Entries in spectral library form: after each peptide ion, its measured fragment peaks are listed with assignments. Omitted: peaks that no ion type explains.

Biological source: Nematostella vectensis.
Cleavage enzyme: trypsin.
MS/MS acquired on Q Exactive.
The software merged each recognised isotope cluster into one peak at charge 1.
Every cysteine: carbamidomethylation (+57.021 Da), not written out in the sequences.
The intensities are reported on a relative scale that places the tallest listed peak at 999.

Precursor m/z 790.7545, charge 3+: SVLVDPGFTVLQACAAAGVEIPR
(175.120, 239) <y1> / (187.108, 456) <b2>
(272.172, 465) <y2> / (300.192, 529) <b3>
(328.187, 274) <LVD internal> / (385.257, 246) <y3>
(399.263, 185) <b4> / (670.389, 999) <y6>
(741.424, 792) <y7> / (812.463, 610) <y8>
(815.433, 150) <b8> / (883.494, 435) <y9>
(1043.530, 598) <y10> / (1114.560, 625) <y11>
(1242.633, 283) <y12>
Confidence in the match: 0.99

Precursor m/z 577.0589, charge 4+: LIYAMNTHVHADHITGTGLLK
(199.180, 946) <a2> / (207.113, 423) <YA-CO internal>
(227.175, 254) <b2> / (235.107, 287) <YA internal>
(260.197, 115) <y2> / (308.172, 127) <VHA internal>
(588.374, 85) <y6> / (681.380, 106) <y13 2+>
(689.419, 470) <y7> / (802.504, 122) <y8>
(939.558, 211) <y9> / (958.496, 85) <y18 2+>
(1262.687, 179) <y12> / (1498.814, 226) <y14>
(1599.850, 137) <y15> / (1713.898, 395) <y16>
(1844.938, 999) <y17> / (1915.984, 326) <y18>
(2061.019, 126) <y19-H2O> / (2079.040, 753) <y19>
Confidence in the match: 0.99

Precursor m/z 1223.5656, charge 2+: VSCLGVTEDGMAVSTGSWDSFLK
(274.121, 71) <CL internal> / (329.128, 226) <b3-H2O>
(331.144, 84) <CLG internal> / (347.138, 139) <b3>
(418.176, 88) <SCLG internal> / (489.250, 94) <a5>
(494.298, 180) <y4> / (499.232, 166) <b5-H2O>
(517.244, 282) <b5> / (588.320, 78) <a6>
(598.305, 75) <b6-H2O> / (609.325, 119) <y5>
(616.315, 143) <b6> / (795.406, 106) <y6>
(882.432, 89) <y7> / (939.457, 270) <y8>
(1040.502, 259) <y9> / (1127.536, 999) <y10>
(1220.525, 76) <b12> / (1226.604, 416) <y11>
(1297.644, 491) <y12> / (1428.690, 68) <y13>
(1485.704, 406) <y14> / (1600.732, 366) <y15>
(1729.771, 250) <y16> / (1812.811, 91) <y17-H2O>
(1830.821, 717) <y17> / (1986.918, 151) <y19>
Confidence in the match: 0.99

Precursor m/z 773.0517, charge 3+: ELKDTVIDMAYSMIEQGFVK
(173.129, 90) <TV-CO internal> / (183.113, 97) <TV-H2O internal>
(197.128, 97) <y3 2+> / (201.123, 228) <TV internal>
(215.140, 111) <a2> / (229.118, 327) <ID internal>
(229.155, 226) <y2-NH3> / (251.103, 121) <YS internal>
(450.271, 253) <y4> / (578.328, 109) <y5>
(668.364, 133) <b6-H2O> / (686.370, 112) <b6>
(707.372, 588) <y6> / (820.457, 720) <y7>
(896.471, 243) <b8-H2O> / (914.477, 638) <b8>
(951.498, 786) <y8> / (1020.510, 99) <y9-H2O>
(1038.526, 999) <y9> / (1116.556, 249) <b10>
(1201.586, 346) <y10>
Confidence in the match: 0.99

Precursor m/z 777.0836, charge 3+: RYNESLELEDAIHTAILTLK
(759.506, 404) <y7> / (763.369, 208) <b6>
(892.414, 595) <b7> / (896.561, 999) <y8>
(1005.503, 311) <b8> / (1027.017, 275) <b18-NH3 2+>
(1134.548, 208) <b9> / (1249.560, 316) <b10>
(1320.602, 393) <b11> / (1433.690, 491) <b12>
(1570.743, 342) <b13> / (1671.796, 265) <b14>
(1742.829, 397) <b15> / (1855.912, 649) <b16>
(1969.009, 324) <b17> / (2070.070, 245) <b18>
Confidence in the match: 0.99